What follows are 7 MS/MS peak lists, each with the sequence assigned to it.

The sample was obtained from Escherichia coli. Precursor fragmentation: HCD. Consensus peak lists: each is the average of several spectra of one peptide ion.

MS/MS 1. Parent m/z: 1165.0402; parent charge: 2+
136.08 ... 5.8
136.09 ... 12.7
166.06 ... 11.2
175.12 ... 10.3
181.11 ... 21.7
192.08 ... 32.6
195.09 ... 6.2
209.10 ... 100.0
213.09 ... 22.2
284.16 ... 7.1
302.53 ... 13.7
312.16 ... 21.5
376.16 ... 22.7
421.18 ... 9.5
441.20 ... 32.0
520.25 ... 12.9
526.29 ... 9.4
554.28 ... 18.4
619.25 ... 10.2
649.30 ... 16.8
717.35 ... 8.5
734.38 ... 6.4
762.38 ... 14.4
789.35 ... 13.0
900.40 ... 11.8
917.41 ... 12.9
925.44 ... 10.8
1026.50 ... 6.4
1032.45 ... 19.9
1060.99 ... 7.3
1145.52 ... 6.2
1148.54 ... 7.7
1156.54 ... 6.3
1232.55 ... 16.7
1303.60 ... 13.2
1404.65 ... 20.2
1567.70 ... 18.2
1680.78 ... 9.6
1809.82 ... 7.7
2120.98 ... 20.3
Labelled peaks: y3 (376.16), y5 (619.25), y7 (789.35), y8 (917.41), y9 (1032.45), y10 (1145.52), y11 (1232.55), y12 (1303.60), y13 (1404.65), y14 (1567.70), y15 (1680.78), y16 (1809.82), y19 (2120.98), y19^2 (1060.99), b2 (209.10), b4 (421.18), b5 (520.25), b6 (649.30), b7 (762.38), b8 (925.44), b9 (1026.50), y8-17 (900.40), a2 (181.11), a7 (734.38), prec-17^2 (1156.54), internal HG (195.09), internal PD (213.09), internal PDV (312.16), internal PDVE (441.20), internal PDVEL (554.28), internal PDVELY (717.35), imm Y (136.08)
Top candidate: AHPDVELYTASIDQGLNEHGY (near certain, 99%)

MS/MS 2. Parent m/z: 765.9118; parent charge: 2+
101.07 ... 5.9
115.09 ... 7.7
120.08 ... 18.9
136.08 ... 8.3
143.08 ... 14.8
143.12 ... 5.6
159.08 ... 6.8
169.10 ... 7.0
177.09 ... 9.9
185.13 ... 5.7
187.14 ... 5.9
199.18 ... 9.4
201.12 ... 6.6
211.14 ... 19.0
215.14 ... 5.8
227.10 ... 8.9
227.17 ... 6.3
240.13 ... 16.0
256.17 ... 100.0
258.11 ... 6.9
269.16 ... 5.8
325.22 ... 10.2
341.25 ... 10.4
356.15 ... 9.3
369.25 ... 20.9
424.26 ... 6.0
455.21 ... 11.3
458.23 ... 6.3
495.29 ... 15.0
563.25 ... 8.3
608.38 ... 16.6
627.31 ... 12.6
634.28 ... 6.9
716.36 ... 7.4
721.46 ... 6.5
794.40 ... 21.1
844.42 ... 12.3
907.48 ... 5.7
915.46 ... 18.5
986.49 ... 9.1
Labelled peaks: y2 (177.09), b2 (143.08), b3 (256.17), b4 (369.25), b7 (608.38), b8 (721.46), y2-18 (159.08), a2 (115.09), a4 (341.25), internal PA (169.10), internal AI (185.13), internal IL-28 (199.18), internal IS (201.12), internal LP (211.14), internal IL (227.17), internal PAA (240.13), internal EQ (258.11), imm Q (101.07), imm F (120.08)
Top candidate: AAILPAAISFEQAAAS (very likely, 90%)

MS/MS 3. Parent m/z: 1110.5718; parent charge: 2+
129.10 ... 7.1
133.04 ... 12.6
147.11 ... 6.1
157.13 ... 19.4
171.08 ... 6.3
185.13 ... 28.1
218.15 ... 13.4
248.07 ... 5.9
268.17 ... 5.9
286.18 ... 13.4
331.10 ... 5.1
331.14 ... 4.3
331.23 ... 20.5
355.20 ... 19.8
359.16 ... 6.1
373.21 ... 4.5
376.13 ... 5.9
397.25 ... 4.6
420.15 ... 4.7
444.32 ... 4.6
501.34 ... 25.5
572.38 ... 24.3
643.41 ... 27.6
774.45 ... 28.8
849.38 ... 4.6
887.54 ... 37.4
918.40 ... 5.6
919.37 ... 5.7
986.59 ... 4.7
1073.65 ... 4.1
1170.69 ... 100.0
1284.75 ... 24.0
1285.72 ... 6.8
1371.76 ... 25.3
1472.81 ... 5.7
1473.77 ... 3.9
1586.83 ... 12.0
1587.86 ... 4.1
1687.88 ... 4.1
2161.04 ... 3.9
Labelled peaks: y1 (147.11), y2 (218.15), y3 (331.23), y4 (444.32), y5 (501.34), y6 (572.38), y7 (643.41), y8 (774.45), y9 (887.54), y10 (986.59), y11 (1073.65), y12 (1170.69), y13 (1284.75), y14 (1371.76), y15 (1472.81), y16 (1586.83), y17 (1687.88), b2 (185.13), b3 (286.18), b4 (373.21), b8 (849.38), y1-18 (129.10), b3-18 (268.17), b4-18 (355.20), b9-18 (918.40), b9-17 (919.37), a2 (157.13), internal SC(cam) (248.07), internal MAAG (331.14), internal C(cam)TN (376.13), internal PSVL (397.25), imm C(cam) (133.04)
Top candidate: AITSC(cam)TNTSNPSVLMAAGLLAK (near certain, 99%)

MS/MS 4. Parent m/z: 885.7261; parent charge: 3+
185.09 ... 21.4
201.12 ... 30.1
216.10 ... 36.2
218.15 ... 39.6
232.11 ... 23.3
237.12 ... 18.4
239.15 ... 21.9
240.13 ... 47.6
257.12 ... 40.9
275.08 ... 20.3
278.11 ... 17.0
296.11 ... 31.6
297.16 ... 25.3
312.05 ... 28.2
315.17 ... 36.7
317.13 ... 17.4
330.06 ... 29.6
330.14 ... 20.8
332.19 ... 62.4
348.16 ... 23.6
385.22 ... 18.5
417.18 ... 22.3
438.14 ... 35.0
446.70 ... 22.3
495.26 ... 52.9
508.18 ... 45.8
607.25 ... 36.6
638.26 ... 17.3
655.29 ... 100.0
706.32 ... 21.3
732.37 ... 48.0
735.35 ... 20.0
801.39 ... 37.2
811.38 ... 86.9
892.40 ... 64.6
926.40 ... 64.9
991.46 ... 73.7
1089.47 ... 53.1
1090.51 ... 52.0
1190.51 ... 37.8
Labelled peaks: y2 (218.15), y3 (332.19), y4 (495.26), y5 (655.29), y7 (811.38), y8 (926.40), y9 (1089.47), y10 (1190.51), b3 (257.12), b4 (385.22), b7 (732.37), b8 (892.40), b8^2 (446.70), b9 (991.46), y2-17 (201.12), y3-17 (315.17), y5-17 (638.26), internal PS (185.09), internal TN (216.10), internal NC(cam) (275.08), internal YN (278.11), internal GVC(cam) (317.13), internal PSY-18 (330.14), internal PSY (348.16), internal C(cam)YN (438.14), internal PSYC(cam) (508.18), internal PSYC(cam)V (607.25), internal PSYC(cam)VV (706.32)
Top candidate: AGQKPSYC(cam)VVTNC(cam)TYDGVC(cam)YNAK (near certain, 99%)

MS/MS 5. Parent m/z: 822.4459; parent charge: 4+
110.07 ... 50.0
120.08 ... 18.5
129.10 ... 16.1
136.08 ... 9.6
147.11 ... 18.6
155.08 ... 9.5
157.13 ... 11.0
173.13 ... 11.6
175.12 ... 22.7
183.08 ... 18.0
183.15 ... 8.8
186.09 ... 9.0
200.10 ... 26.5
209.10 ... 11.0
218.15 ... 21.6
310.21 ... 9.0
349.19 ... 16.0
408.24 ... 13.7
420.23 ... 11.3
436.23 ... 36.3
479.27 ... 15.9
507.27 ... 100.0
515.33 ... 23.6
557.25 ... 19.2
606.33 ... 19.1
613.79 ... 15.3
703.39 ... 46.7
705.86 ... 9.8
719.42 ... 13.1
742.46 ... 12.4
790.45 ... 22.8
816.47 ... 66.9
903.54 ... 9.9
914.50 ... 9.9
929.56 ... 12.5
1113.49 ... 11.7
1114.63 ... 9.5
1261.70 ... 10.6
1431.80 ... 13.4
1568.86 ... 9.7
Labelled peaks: y1 (147.11), y2 (218.15), y3 (349.19), y4 (420.23), y6 (606.33), y7 (719.42), y8 (790.45), y9 (903.54), b2 (186.09), b4 (436.23), b5 (507.27), b7 (703.39), b8 (816.47), b9 (929.56), y1-18 (129.10), a4 (408.24), a5 (479.27), internal PG (155.08), internal HA (209.10), internal PVI (310.21), imm H (110.07), imm F (120.08)
Top candidate: ANLHAPVIIAGTPGTFTHAGTENLLALVSAMAK (very likely, 90%)

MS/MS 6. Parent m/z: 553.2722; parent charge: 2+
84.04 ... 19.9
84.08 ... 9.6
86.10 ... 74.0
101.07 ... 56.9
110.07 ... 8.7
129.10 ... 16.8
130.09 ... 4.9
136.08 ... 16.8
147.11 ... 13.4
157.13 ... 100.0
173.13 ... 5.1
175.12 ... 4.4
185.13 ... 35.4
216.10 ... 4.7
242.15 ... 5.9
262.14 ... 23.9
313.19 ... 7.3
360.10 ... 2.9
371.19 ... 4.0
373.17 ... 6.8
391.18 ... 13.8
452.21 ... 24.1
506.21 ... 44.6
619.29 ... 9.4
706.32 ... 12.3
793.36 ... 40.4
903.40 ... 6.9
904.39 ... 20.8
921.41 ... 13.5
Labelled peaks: y1 (147.11), y2 (262.14), y3 (391.18), y4 (506.21), y5 (619.29), y6 (706.32), y7 (793.36), y8 (921.41), b2 (185.13), b3 (313.19), y1-18 (129.10), y1-17 (130.09), y3-18 (373.17), y8-18 (903.40), y8-17 (904.39), y8-18^2 (452.21), a2 (157.13), internal QS (216.10), internal LQ (242.15), internal N(deam)ED (360.10), imm E-18 (84.04), imm K-17 (84.08), imm L/I (86.10), imm Q (101.07)
Top candidate: ALQSSIN(deam)EDK (near certain, 99%)

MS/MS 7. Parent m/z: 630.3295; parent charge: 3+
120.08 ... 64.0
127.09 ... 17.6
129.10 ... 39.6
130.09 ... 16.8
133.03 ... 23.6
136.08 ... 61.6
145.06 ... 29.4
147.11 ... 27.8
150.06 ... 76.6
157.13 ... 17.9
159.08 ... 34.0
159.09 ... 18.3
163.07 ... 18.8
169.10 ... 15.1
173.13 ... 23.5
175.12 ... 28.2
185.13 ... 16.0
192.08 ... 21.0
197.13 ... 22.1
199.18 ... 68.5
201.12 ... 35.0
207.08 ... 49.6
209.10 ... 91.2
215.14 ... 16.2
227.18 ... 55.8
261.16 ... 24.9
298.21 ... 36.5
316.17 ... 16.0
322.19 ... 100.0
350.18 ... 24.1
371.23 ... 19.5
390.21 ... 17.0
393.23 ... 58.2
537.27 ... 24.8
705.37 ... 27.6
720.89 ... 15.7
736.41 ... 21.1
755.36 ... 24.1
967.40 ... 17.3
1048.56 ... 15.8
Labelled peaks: y1 (150.06), y2 (207.08), b2 (209.10), b3 (322.19), b4 (393.23), b7 (736.41), b14^2 (720.89), internal APF (316.17), imm F (120.08)
Top candidate: AHLAPFVPGHSVVQIEGM (very likely, 90%)